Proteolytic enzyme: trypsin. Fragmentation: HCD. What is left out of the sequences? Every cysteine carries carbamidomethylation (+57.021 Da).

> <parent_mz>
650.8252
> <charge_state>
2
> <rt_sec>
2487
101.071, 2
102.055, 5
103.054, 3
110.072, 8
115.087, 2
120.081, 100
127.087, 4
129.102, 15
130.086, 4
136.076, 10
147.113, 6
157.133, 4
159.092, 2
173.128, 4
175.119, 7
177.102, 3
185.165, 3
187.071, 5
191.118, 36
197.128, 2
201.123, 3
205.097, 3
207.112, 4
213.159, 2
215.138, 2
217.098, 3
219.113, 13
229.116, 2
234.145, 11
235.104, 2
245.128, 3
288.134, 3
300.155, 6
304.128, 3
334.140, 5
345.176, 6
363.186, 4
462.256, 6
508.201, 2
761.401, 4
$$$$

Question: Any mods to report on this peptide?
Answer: No, nothing to report.

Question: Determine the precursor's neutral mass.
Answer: Multiplying (m/z − 1.00728) by 2 gives a neutral mass of 1299.636 Da.

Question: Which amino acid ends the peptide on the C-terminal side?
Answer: Residue: lysine (K).

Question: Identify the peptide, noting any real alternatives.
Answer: AFSSFGEIVESK [0.99]

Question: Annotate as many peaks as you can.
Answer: 102.055 Imm-E; 120.081 Imm-F; 129.102 y1-H2O; 130.086 y1-NH3; 147.113 y1; 177.102 int(FG-CO); 185.165 int(IV-CO); 187.071 int(GE); 191.118 a2; 201.123 int(VE-CO); 205.097 int(FG); 213.159 int(IV); 219.113 b2; 229.116 int(VE); 234.145 y2; 288.134 b3-H2O; 300.155 int(GEI); 334.140 int(FGE); 345.176 y3-H2O; 363.186 y3; 462.256 y4; 761.401 y7

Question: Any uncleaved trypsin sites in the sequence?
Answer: Missed sites: 0.

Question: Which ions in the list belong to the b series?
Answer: b2.

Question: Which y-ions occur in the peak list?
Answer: y1, y2, y3, y4 and y7.